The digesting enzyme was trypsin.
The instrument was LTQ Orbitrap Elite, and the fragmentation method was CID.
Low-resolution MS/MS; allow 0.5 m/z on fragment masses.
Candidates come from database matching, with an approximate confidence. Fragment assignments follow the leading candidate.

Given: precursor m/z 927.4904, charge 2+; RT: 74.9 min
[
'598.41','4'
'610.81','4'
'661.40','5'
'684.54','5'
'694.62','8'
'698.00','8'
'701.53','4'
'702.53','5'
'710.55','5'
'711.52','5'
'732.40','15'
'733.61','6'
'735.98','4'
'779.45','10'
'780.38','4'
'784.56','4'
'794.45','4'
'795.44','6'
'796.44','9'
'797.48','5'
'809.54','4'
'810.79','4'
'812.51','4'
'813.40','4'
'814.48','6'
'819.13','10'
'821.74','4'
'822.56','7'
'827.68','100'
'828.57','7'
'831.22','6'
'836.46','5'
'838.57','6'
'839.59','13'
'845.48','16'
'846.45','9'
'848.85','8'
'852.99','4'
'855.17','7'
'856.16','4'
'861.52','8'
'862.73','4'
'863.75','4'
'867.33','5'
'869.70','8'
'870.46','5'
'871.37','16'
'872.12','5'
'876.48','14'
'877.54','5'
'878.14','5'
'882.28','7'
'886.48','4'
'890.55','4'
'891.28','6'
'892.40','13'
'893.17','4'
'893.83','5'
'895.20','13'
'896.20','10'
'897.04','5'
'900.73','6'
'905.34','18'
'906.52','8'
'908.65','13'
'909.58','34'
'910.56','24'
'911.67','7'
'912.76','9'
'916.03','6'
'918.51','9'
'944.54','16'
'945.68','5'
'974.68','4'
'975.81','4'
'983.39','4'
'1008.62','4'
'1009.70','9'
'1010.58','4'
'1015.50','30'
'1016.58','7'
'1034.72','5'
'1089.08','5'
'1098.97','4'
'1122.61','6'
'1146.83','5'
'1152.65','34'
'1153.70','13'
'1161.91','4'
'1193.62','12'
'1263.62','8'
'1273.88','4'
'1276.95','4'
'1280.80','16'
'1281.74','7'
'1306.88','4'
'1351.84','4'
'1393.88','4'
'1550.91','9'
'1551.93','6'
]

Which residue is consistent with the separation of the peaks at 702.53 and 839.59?
Observed 137.06, residue mass 137.06, matched to histidine (H).

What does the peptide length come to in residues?
The peptide has 16 residues.

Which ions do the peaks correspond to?
y5 at 661.40; y6 at 732.40; y7 at 845.48; y8 at 944.54; y9 at 1015.50; y10 at 1152.65; y11 at 1280.80; y12 at 1393.88; y14(2+) at 827.68; b6 at 702.53; b7 at 839.59; b8 at 910.56; b9 at 1009.70; b10 at 1122.61; b11 at 1193.62; b12 at 1306.88; b14 at 1550.91; y11-NH3 at 1263.62; b7-NH3 at 822.56; precursor-H2O(2+) at 918.51; y7 13C at 846.45; b8 13C at 911.67; y8 13C at 945.68; b9 13C at 1010.58; y9 13C at 1016.58; y10 13C at 1153.70; y11 13C at 1281.74; b14 13C at 1551.93

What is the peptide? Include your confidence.
ISPYLQHAVIAIEDER
Match confidence: secure

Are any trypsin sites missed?
None present.